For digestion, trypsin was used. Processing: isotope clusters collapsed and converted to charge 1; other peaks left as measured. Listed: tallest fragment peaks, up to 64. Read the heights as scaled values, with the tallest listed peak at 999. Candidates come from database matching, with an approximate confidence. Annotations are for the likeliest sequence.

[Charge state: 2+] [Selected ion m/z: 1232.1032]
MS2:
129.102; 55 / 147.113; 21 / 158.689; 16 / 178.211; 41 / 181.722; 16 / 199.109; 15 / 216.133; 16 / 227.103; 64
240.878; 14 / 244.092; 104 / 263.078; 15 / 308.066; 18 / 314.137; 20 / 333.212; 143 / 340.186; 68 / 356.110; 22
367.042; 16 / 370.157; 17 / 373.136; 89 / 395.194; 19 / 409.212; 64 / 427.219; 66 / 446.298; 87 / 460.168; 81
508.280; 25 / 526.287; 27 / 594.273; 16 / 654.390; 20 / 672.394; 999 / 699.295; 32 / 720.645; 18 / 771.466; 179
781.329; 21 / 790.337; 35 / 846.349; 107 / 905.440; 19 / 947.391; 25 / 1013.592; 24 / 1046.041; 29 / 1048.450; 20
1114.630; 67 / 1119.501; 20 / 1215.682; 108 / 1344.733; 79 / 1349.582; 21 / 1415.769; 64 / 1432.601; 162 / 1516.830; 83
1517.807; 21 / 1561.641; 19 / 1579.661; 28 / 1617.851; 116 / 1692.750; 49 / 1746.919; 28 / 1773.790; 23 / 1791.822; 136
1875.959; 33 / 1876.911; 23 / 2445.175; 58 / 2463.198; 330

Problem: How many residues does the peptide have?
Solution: Residue count: 22.

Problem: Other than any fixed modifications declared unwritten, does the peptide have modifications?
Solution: No.

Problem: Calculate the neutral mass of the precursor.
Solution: Computed: 2462.192 Da. Method: (m/z − 1.00728) × 2.

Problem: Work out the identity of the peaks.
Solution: y1+ (147.113); y3+ (333.212); y4+ (446.298); y6+ (672.394); y7+ (771.466); y9+ (1013.592); y10+ (1114.630); y11+ (1215.682); y12+ (1344.733); y13+ (1415.769); y14+ (1516.830); y15+ (1617.851); y16+ (1746.919); y17+ (1875.959); y19++ (1046.041); b2+ (244.092); b3+ (373.136); b4+ (460.168); b7+ (846.349); b8+ (947.391); b9+ (1048.450); b10+ (1119.501); b12+ (1349.582); b14+ (1579.661); b14++ (790.337); b15+ (1692.750); b16+ (1791.822); y1-H2O+ (129.102); y6-H2O+ (654.390); b3-NH3+ (356.110); b6-H2O+ (699.295); b13-H2O+ (1432.601); b14-H2O+ (1561.641); b14-H2O++ (781.329); b16-H2O+ (1773.790); p+ (2463.198); internal PE-CO (199.109); internal SK (216.133); internal PE (227.103); internal PEI (340.186); internal PEIS (427.219); internal PEISV (526.287)

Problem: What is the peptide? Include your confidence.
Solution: NEESKEETTAETTEIVPEISVK
Estimated confidence: firm, 99%
Also possible: none

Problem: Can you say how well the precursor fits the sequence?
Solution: Error +0.3 ppm vs. calculated m/z 1232.1029.

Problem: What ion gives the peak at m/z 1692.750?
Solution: m/z 1692.750 represents b15+, namely the first 15 residues (NEESKEETTAETTEI), charge 1+.

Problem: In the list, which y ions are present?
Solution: y1, y3, y4, y6, y7, y9, y10, y11, y12, y13, y14, y15, y16, y17 and y19.